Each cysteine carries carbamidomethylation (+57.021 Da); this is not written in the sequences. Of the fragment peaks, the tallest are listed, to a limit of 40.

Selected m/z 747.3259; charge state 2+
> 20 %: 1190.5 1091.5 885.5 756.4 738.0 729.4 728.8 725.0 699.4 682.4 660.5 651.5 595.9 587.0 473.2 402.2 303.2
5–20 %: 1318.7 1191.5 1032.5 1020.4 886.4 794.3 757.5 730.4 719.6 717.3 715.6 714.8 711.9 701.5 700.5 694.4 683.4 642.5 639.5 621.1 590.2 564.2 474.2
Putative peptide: [+43.0058]-MEGTM[+15.9949]EGPEAVQR
Match confidence: moderate, 80%
Other candidates: other - very weak, 20%
Peaks accounted for: 303.2 = y2; 402.2 = y3; 473.2 = y4; 699.4 = y6; 756.4 = y7; 885.5 = y8; 1032.5 = y9; 1190.5 = y11; 595.9 = y11 2+; 660.5 = y12 2+; 682.4 = y6-NH3; 651.5 = y12-H2O 2+; 738.0 = precursor-H2O 2+; 474.2 = y4 isotope; 700.5 = y6 isotope; 757.5 = y7 isotope; 886.4 = y8 isotope

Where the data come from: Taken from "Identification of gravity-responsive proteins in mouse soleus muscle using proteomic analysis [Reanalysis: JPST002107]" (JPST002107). Sample species: Mus musculus. The peptides come from proteins digested with trypsin. Which instrument and fragmentation? LTQ Orbitrap Elite and CID. The fragment scans are low resolution (about ±0.5 m/z).